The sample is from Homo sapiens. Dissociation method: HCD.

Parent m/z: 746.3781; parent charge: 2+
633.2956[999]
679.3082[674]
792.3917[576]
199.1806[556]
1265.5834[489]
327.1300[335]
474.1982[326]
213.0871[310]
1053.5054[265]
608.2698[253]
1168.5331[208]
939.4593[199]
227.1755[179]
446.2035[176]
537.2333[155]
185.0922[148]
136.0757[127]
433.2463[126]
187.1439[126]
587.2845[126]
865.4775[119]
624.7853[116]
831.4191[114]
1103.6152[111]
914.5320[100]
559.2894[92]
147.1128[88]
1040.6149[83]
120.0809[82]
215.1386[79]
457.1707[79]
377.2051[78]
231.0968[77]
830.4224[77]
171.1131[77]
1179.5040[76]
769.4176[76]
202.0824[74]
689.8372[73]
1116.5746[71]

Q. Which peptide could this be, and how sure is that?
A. {"LLPDNFIAAC[Carbamidomethyl]TEK": "99%"}

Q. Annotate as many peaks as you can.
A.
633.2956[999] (y11^2)
679.3082[674] (y6)
792.3917[576] (y7)
199.1806[556] (a2)
1265.5834[489] (y11)
327.1300[335] (internal PDN)
474.1982[326] (internal PDNF)
213.0871[310] (internal PD)
1053.5054[265] (y9)
608.2698[253] (y5)
1168.5331[208] (y10)
939.4593[199] (y8)
227.1755[179] (b2)
446.2035[176] (?)
537.2333[155] (y4)
185.0922[148] (internal PD-CO)
136.0757[127] (?)
433.2463[126] (?)
187.1439[126] (?)
587.2845[126] (internal PDNFI)
865.4775[119] (?)
624.7853[116] (y11-NH3^2)
831.4191[114] (?)
1103.6152[111] (?)
914.5320[100] (?)
559.2894[92] (?)
147.1128[88] (y1)
1040.6149[83] (?)
120.0809[82] (F immonium)
215.1386[79] (?)
457.1707[79] (?)
377.2051[78] (y3)
231.0968[77] (internal TE)
830.4224[77] (?)
171.1131[77] (?)
1179.5040[76] (?)
769.4176[76] (?)
202.0824[74] (?)
689.8372[73] (y12^2)
1116.5746[71] (?)

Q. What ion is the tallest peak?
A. m/z 633.2956 is y11^2: the last 11 residues (PDNFIAACTEK), charge 2+.

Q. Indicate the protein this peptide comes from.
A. S-formylglutathione hydrolase (ESD, P10768), residues 234 to 246.

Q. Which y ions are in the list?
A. y1, y3, y4, y5, y6, y7, y8, y9, y10, y11 and y12.

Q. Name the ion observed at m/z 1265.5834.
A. m/z 1265.5834, ion y11, the last 11 residues (PDNFIAACTEK), charge 1+.